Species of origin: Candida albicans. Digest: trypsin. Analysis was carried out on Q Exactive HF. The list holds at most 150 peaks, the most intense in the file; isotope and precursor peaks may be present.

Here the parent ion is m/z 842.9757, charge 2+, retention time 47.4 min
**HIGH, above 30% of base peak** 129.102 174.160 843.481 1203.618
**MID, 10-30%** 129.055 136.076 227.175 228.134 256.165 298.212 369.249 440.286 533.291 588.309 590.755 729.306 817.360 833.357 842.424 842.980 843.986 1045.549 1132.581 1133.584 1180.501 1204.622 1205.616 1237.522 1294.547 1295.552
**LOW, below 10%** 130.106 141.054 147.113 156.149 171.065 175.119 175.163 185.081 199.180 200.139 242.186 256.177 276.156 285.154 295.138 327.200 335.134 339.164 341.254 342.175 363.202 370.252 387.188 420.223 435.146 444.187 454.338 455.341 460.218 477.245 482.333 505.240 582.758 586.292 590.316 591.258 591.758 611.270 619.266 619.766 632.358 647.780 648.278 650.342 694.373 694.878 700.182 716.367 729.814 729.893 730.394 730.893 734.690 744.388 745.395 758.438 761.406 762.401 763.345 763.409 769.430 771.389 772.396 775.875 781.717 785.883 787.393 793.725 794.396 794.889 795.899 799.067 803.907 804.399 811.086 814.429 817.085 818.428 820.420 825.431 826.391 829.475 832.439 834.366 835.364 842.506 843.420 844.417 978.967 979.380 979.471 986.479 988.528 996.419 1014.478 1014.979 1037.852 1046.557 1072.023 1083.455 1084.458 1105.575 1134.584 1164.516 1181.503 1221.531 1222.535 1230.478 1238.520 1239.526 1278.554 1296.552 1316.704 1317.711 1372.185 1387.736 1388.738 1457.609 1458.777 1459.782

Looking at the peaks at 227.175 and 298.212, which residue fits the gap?
Taking the difference yields 71.037, in agreement with alanine (A), residue mass 71.037.

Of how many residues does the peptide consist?
The peptide has 17 residues.

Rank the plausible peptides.
LLAAIASGGVAEVKEEK
Reliability: near certain, 99%

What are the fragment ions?
129.102 is y1-18, 130.106 is y1-18 iso1, 147.113 is y1, 199.180 is a2, 227.175 is b2, 228.134 is internal-GVA, 256.165 is internal-LAA, 276.156 is y2, 285.154 is internal-GGVA, 298.212 is b3, 327.200 is internal-AAIA, 341.254 is a4, 369.249 is b4, 370.252 is b4 iso1, 387.188 is y3-18, 454.338 is a5, 455.341 is a5 iso1, 482.333 is b5, 533.291 is y4, 632.358 is y5, 650.342 is y13-17^2+, 694.373 is y14^2+, 694.878 is y14^2+ iso1, 729.893 is y15^2+, 730.394 is y15^2+ iso1, 730.893 is y15^2+ iso2, 761.406 is y6, 814.429 is y7-18, 832.439 is y7, 842.980 is parent^2+, 843.481 is parent^2+ iso1, 843.986 is parent^2+ iso2, 988.528 is y9, 1045.549 is y10, 1046.557 is y10 iso1, 1132.581 is y11, 1133.584 is y11 iso1, 1134.584 is y11 iso2, 1203.618 is y12, 1204.622 is y12 iso1, 1205.616 is y12 iso2, 1316.704 is y13, 1317.711 is y13 iso1, 1387.736 is y14, 1388.738 is y14 iso1, 1458.777 is y15, 1459.782 is y15 iso1

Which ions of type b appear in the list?
b2, b3, b4 and b5.

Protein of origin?
Glutamate decarboxylase (GAD1, A0A1D8PF79), residues 533 to 549.

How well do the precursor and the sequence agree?
-2.3 ppm, based on a calculated m/z of 842.9776.